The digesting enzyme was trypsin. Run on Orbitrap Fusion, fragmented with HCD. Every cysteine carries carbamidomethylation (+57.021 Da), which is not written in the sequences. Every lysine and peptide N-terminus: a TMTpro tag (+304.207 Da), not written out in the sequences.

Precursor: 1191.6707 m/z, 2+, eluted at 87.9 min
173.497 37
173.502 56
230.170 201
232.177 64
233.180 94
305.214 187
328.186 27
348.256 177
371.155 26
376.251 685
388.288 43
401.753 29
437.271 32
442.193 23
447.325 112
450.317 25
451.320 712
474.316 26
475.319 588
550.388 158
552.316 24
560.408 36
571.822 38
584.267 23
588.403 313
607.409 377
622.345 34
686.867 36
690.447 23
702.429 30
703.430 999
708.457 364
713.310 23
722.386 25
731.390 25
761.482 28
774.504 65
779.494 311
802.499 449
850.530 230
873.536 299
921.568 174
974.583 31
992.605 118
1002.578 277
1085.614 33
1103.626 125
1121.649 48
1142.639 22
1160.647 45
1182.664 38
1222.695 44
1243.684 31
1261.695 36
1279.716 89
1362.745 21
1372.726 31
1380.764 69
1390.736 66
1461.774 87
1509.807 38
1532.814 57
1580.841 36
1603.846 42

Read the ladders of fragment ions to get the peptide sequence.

A precursor at m/z 1191.6707 with charge 2+ means a neutral mass of 2381.327 Da.

In the y series, reading runs from the C-terminus and begins at water plus a proton (19.018):
y1 451.320: +432.302 = K(+304.21)
y2 550.388: +99.068 = V
y3 607.409: +57.021 = G
y4 708.457: +101.048 = T
y5 779.494: +71.037 = A
y6 850.530: +71.036 = A
y7 921.568: +71.038 = A
y8 992.605: +71.037 = A
y9 1121.649: +129.044 = E
y10 1222.695: +101.046 = T
y11 1279.716: +57.021 = G
y12 1380.764: +101.048 = T
y13 1509.807: +129.043 = E
y14 1580.841: +71.034 = A
Beyond the last y ion, up to the whole peptide (MH+): 801.49 = unidentified residues

b ladder, starting at 1.007 for a proton, read from the N-terminus:
b1 376.251: +375.244 = A with the terminal +304.21
b2 475.319: +99.068 = V
b3 588.403: +113.084 = L/I
b4 703.430: +115.027 = D
b5 802.499: +99.069 = V
b6 873.536: +71.037 = A
b7 1002.578: +129.042 = E
b8 1103.626: +101.048 = T
b9 1160.647: +57.021 = G
b10 1261.695: +101.048 = T
b11 1390.736: +129.041 = E
b12 1461.774: +71.038 = A
b13 1532.814: +71.040 = A
b14 1603.846: +71.032 = A

Record: peptide AVLDVAETGTEAAAATGVK, matched; mass 2381.330 Da, calculated. Caveat: nothing in these steps tells L from I.

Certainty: 99%
Peak identities:
* 451.320 = y1
* 550.388 = y2
* 607.409 = y3
* 708.457 = y4
* 779.494 = y5
* 850.530 = y6
* 921.568 = y7
* 992.605 = y8
* 1121.649 = y9
* 1222.695 = y10
* 1279.716 = y11
* 1380.764 = y12
* 1509.807 = y13
* 1580.841 = y14
* 376.251 = b1
* 475.319 = b2
* 588.403 = b3
* 703.430 = b4
* 802.499 = b5
* 873.536 = b6
* 1002.578 = b7
* 1103.626 = b8
* 1160.647 = b9
* 1261.695 = b10
* 1390.736 = b11
* 1461.774 = b12
* 1532.814 = b13
* 1603.846 = b14
* 690.447 = y4-H2O
* 761.482 = y5-H2O
* 1362.745 = y12-H2O
* 1085.614 = b8-H2O
* 1142.639 = b9-H2O
* 1243.684 = b10-H2O
* 1372.726 = b11-H2O
* 348.256 = a1
* 447.325 = a2
* 560.408 = a3
* 774.504 = a5
* 974.583 = a7
* 1182.664 = prec-H2O 2+
* 328.186 = int(VLD)
* 305.214 = tag ion